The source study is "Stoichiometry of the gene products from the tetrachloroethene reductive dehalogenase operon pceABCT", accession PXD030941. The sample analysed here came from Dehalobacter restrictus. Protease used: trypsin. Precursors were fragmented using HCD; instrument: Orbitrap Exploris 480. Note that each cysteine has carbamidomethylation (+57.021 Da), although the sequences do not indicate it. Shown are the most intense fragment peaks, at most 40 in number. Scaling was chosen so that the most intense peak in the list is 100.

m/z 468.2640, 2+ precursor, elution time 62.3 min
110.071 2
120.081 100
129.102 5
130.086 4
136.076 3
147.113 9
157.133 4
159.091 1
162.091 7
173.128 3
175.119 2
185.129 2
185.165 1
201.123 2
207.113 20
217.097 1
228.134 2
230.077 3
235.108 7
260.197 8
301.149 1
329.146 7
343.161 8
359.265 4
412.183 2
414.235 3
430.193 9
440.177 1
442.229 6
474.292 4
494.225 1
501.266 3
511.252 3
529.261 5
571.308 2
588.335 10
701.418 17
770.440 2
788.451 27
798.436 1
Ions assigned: 120.08 immonium F, 129.10 y1-H2O, 130.09 y1-NH3, 147.11 y1, 173.13 int(SL-CO), 201.12 int(SL), 207.11 a2, 217.10 b2-H2O, 228.13 int(LN), 230.08 int(ND), 235.11 b2, 260.20 y2, 329.15 int(NDV), 343.16 int(LND), 359.27 y3, 430.19 int(SLND), 442.23 int(LNDV), 474.29 y4, 571.31 y5-NH3, 588.34 y5, 701.42 y6, 770.44 y7-H2O, 788.45 y7
Likeliest peptide: FSLNDVIK [confident]
Molecular formula: C43H70N10O13; Monoisotopic mass: 934.5124 Da; Error: +1.1 ppm; Matched intensity: 85%; Bond coverage: 7 of 7; Taxon: Dehalobacter restrictus; Neutral mass: 934.513 Da; Residues whose order the peaks leave open: none